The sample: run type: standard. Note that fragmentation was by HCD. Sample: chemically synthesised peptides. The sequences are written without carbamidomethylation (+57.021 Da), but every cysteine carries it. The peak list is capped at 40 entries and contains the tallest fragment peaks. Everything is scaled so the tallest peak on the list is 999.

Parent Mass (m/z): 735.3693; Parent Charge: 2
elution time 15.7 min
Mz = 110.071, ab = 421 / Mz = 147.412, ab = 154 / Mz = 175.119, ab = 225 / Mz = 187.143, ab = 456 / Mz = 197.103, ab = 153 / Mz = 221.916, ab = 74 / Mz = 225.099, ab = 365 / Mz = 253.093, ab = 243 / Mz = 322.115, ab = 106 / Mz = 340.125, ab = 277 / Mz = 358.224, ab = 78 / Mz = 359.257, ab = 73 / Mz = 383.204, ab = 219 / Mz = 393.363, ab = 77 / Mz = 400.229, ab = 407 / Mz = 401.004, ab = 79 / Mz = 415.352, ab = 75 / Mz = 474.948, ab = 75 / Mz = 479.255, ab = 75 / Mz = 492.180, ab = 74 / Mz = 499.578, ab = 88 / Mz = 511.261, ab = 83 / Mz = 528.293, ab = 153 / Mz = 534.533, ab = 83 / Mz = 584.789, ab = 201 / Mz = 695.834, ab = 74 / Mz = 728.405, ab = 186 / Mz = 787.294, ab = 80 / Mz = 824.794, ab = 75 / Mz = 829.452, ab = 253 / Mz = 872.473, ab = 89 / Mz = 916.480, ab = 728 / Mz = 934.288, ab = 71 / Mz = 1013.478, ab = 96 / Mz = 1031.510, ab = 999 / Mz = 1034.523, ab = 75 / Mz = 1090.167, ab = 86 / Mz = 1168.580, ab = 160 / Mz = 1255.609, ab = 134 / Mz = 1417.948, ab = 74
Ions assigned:
1031.510  y9
916.480  y8
187.143  a2
110.071  imm(H)
400.229  y3
225.099  internal SH
340.125  internal SHD
829.452  y7
253.093  internal HD
175.119  y1
383.204  y3-NH3
584.789  y10(2+)
728.405  y6
1168.580  y10
197.103  internal SH-CO
528.293  y4
1255.609  y11
322.115  internal SHD-H2O
511.261  y4-NH3
Interpretation: TLSHDSTTVQPQR [secure, 99%]
Formula: C60H100N20O23
Calculated monoisotopic mass: 1468.7270 Da
Mass error: -2.0 ppm